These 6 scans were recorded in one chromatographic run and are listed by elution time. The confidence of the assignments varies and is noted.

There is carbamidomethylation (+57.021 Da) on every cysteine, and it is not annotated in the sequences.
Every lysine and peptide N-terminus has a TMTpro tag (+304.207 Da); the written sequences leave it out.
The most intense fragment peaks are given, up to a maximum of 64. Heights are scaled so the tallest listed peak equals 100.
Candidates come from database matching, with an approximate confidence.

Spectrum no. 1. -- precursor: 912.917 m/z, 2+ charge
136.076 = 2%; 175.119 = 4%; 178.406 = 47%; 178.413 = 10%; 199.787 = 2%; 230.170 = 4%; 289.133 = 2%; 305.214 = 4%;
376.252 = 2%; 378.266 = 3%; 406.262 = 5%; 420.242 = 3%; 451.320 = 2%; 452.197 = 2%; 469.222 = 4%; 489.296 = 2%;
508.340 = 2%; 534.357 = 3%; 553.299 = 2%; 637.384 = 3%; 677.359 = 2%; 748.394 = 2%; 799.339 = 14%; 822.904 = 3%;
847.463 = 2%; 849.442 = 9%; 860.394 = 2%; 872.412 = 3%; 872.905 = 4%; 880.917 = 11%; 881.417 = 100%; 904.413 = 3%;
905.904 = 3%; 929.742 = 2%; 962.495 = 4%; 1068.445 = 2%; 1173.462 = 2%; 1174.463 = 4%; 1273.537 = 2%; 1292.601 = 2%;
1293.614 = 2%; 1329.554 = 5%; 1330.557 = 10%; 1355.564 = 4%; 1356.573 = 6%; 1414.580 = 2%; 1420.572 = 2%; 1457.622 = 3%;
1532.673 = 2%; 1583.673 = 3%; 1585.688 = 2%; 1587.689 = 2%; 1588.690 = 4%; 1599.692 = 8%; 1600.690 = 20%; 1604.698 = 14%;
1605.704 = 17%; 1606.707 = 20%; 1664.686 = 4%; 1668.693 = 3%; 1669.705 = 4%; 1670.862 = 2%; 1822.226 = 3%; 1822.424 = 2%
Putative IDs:
* TM[Oxidation]VCVDNSEYMR (prob. 0.80)
What each peak is: y(1) at 175.119 | y(3) at 469.222 | y(6) at 799.339 | y(9) at 1173.462 | b(1) at 406.262 | b(2) at 553.299 | y(2)-NH3 at 289.133 | y(3)-NH3 at 452.197 | y(11)-CH4SO at 1355.564 | b(2)-CH4SO at 489.296 | b(4)-CH4SO at 748.394 | b(5)-CH4SO at 847.463 | b(6)-CH4SO at 962.495 | b(9)-CH4SO at 1292.601 | a(1) at 378.266 | p-CH4SO 2+ at 880.917 | imm(Y) at 136.076 | cleaved tag at 305.214 | b(9)-CH4SO isotope at 1293.614

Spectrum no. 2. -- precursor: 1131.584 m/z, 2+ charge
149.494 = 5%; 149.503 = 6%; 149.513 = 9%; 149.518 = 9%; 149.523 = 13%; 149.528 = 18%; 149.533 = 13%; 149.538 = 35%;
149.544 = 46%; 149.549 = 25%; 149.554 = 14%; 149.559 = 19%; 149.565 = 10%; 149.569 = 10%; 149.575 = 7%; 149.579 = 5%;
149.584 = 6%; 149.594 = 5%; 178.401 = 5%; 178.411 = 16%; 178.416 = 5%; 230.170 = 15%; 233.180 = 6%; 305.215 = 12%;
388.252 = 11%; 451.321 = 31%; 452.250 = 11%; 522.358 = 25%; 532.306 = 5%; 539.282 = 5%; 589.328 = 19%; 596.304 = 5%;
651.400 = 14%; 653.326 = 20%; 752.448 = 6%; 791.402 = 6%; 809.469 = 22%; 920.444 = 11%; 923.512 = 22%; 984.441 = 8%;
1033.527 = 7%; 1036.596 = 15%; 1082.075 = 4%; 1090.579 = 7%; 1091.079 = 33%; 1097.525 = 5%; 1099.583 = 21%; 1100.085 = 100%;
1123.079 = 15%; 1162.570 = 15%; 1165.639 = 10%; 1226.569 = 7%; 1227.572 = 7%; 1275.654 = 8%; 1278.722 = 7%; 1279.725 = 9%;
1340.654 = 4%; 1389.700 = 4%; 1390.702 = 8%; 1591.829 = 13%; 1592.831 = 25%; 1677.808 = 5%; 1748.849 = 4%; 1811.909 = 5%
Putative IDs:
* M[Oxidation]SGGW[Oxidation]ELELNGTEAK (prob. 0.75)
What each peak is: y(1) at 451.321 | y(2) at 522.358 | y(3) at 651.400 | y(4) at 752.448 | y(5) at 809.469 | y(6) at 923.512 | y(7) at 1036.596 | y(8) at 1165.639 | y(9) at 1278.722 | b(1) at 452.250 | b(2) at 539.282 | b(3) at 596.304 | b(4) at 653.326 | b(6) at 984.441 | b(7) at 1097.525 | b(8) at 1226.569 | y(11)-H2O at 1591.829 | b(3)-CH4SO at 532.306 | b(4)-CH4SO at 589.328 | b(5)-CH4SO at 791.402 | b(6)-CH4SO at 920.444 | b(7)-CH4SO at 1033.527 | b(8)-CH4SO at 1162.570 | b(9)-CH4SO at 1275.654 | b(10)-CH4SO at 1389.700 | p-CH4SO 2+ at 1099.583 | p-NH3 2+ at 1123.079 | cleaved tag at 305.215 | b(8) isotope at 1227.572 | y(9) isotope at 1279.725

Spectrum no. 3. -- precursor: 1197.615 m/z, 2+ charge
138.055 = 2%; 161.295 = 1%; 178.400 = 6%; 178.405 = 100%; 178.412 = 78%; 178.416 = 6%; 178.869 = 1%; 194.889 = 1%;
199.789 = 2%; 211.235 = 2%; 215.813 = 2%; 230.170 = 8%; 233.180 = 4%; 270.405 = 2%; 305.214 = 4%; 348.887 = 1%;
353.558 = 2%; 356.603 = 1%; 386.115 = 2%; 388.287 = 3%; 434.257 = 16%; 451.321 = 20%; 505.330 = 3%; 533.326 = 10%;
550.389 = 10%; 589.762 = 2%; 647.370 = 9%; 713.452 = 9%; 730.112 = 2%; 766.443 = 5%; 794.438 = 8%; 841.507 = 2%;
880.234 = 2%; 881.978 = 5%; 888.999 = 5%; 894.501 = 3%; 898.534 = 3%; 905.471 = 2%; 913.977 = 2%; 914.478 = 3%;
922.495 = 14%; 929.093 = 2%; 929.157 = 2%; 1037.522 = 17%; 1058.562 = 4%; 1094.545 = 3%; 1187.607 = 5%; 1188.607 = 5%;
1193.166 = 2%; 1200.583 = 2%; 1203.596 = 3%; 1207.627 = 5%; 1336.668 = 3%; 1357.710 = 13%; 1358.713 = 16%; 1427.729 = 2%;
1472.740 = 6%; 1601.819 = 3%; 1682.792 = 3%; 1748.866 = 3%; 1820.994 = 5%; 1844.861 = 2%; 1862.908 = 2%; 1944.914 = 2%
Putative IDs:
* EVNFQDGIDCGGAYIK (prob. 0.99)
PTMs: only the fixed ones
Bond coverage: 9 of 15
Peptide ends: one end was not made by the enzyme
What each peak is: y(1) at 451.321 | y(8) at 1187.607 | y(10) at 1357.710 | y(11) at 1472.740 | b(1) at 434.257 | b(2) at 533.326 | b(3) at 647.370 | b(4) at 794.438 | b(5) at 922.495 | b(6) at 1037.522 | b(7) at 1094.545 | b(8) at 1207.627 | b(5)-NH3 at 905.471 | a(2) at 505.330 | a(4) at 766.443 | a(5) at 894.501 | p-H2O 2+ at 1188.607 | cleaved tag at 305.214 | y(10) isotope at 1358.713

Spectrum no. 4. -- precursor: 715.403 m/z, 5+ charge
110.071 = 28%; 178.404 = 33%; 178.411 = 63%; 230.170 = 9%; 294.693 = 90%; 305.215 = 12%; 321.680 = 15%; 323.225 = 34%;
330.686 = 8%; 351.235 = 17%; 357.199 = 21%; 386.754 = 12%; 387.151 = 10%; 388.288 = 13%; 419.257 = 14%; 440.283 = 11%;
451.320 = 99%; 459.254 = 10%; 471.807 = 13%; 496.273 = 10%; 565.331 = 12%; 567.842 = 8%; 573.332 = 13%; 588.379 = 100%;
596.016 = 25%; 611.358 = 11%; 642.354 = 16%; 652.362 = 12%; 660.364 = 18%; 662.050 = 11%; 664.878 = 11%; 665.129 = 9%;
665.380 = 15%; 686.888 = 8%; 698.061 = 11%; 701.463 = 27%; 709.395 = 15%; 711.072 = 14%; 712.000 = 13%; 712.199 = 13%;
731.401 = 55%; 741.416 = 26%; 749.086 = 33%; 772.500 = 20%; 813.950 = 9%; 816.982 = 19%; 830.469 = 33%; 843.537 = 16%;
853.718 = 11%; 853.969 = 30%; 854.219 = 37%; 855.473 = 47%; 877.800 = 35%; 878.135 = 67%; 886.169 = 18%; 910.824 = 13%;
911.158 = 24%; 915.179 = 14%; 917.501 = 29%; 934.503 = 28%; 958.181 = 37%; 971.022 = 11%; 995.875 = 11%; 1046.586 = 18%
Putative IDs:
* SSKGGPGSAVSPYPTFNPSSDVAALHK at M+2 (prob. 0.85)
PTMs: only the fixed ones
Bond coverage: 7 of 26
What each peak is: y(1) at 451.320 | y(2) at 588.379 | y(2) 2+ at 294.693 | y(3) at 701.463 | y(3) 2+ at 351.235 | y(4) at 772.500 | y(4) 2+ at 386.754 | y(5) at 843.537 | y(6) 2+ at 471.807 | y(10) 2+ at 664.878 | internal PSSD at 387.151 | imm(H) at 110.071 | cleaved tag at 305.215 | y(10) 2+ isotope at 665.380

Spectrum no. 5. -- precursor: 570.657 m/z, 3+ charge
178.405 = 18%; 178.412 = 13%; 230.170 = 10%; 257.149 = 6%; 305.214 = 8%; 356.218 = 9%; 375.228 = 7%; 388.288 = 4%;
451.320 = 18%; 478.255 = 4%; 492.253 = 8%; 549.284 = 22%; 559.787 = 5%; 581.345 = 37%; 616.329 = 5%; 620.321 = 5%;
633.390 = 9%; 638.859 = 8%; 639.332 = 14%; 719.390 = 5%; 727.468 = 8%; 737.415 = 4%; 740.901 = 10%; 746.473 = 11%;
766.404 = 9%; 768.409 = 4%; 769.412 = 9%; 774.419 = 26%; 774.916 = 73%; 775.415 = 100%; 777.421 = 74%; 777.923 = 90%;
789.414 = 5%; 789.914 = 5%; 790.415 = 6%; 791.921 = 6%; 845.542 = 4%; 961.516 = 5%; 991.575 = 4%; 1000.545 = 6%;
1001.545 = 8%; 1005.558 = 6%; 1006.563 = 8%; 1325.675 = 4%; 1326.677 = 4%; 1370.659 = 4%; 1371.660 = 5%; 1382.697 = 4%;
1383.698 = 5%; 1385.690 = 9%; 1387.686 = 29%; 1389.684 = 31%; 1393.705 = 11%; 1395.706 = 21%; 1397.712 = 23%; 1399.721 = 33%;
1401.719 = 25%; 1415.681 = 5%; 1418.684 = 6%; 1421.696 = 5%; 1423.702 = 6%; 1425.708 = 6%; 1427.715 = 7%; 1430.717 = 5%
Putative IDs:
* EDAVLEYLK plus a sodium ion in place of a proton (+21.982 Da), site not determined (prob. 0.40)
What each peak is: y(1) at 451.320 | y(3) at 727.468 | y(5) at 991.575 | y(7) 2+ at 581.345 | y(8) 2+ at 638.859 | b(2) at 549.284 | b(3) at 620.321 | b(4) at 719.390 | cleaved tag at 305.214

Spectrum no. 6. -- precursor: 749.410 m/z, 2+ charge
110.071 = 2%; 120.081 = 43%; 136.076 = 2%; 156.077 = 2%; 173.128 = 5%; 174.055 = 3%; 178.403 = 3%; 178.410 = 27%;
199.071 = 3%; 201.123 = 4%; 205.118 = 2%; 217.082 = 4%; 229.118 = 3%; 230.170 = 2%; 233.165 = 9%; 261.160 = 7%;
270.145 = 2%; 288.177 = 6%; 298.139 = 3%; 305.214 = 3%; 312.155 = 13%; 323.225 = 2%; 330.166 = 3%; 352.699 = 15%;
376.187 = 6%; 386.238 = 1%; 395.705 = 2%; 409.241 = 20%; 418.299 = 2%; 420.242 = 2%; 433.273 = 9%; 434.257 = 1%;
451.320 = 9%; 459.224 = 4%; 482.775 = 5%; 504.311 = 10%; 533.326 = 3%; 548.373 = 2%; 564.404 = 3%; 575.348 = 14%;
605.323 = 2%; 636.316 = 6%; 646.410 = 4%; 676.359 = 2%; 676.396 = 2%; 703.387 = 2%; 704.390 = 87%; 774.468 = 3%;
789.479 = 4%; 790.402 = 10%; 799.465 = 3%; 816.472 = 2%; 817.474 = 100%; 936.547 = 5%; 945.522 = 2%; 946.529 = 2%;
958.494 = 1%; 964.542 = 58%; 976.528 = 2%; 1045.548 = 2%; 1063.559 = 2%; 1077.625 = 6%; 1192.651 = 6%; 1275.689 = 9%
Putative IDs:
* QAAELFLDTVS (prob. 0.99)
PTMs: only the fixed ones
Bond coverage: 9 of 10
Peptide ends: one end was not made by the enzyme
What each peak is: y(2) at 205.118 | b(1) at 433.273 | b(2) at 504.311 | b(3) at 575.348 | b(4) at 704.390 | b(5) at 817.474 | b(6) at 964.542 | b(7) at 1077.625 | b(8) at 1192.651 | b(5)-H2O at 799.465 | b(6)-H2O at 946.529 | b(9)-H2O at 1275.689 | a(4) at 676.396 | a(5) at 789.479 | a(6) at 936.547 | internal TV-CO at 173.128 | internal DT-H2O at 199.071 | internal TV at 201.123 | internal DT at 217.082 | internal LD at 229.118 | internal LF-CO at 233.165 | internal LF at 261.160 | internal LDT-H2O at 312.155 | internal LDT at 330.166 | internal FLD at 376.187 | imm(F) at 120.081 | cleaved tag at 305.214

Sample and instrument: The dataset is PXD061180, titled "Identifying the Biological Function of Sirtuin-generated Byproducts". The sample comes from Homo sapiens. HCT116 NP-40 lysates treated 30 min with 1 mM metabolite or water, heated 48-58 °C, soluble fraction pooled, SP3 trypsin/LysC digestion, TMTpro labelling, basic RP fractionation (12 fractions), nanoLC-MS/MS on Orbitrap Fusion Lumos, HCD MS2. Recorded for this sample: strain: HCT116; material: cell lysate; extract: soluble fraction after 48-58 °C heat gradient; multiplexed treatments: water control, O-acetyl-ADP-ribose, ADP-ribose, nicotinamide, NAD, AMP (1 mM each). Digestion enzyme: trypsin. Acquisition details: instrument Orbitrap Fusion Lumos, fragmentation HCD.